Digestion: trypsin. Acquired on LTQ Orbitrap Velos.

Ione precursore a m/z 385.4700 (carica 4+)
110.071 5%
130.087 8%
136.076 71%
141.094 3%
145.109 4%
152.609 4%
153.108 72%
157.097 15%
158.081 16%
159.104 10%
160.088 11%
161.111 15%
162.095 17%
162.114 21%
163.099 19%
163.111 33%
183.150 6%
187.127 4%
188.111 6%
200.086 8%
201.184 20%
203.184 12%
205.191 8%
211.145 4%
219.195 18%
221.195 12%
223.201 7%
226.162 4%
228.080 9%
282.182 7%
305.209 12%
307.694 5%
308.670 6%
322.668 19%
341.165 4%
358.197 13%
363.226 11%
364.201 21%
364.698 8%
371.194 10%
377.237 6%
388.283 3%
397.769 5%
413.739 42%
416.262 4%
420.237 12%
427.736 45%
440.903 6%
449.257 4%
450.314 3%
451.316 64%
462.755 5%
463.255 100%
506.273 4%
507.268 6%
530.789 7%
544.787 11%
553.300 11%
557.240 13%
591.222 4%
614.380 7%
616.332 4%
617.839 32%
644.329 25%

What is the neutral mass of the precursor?
1537.851 Da, where the mass equals 4 times (m/z − 1.00728).

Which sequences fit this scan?
(itraq8)-DSHPIAYK(itraq8) (90%)

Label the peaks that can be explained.
110.071 [imm H], 136.076 [imm Y], 226.162 [y1 2+], 282.182 [int(PIA)], 305.209 [cleaved tag], 307.694 [y2 2+], 322.668 [b3 2+], 371.194 [b4 2+], 420.237 [b1], 427.736 [b5 2+], 451.316 [y1], 463.255 [b6 2+], 507.268 [b2], 544.787 [b7 2+], 614.380 [y2], 616.332 [a3], 644.329 [b3]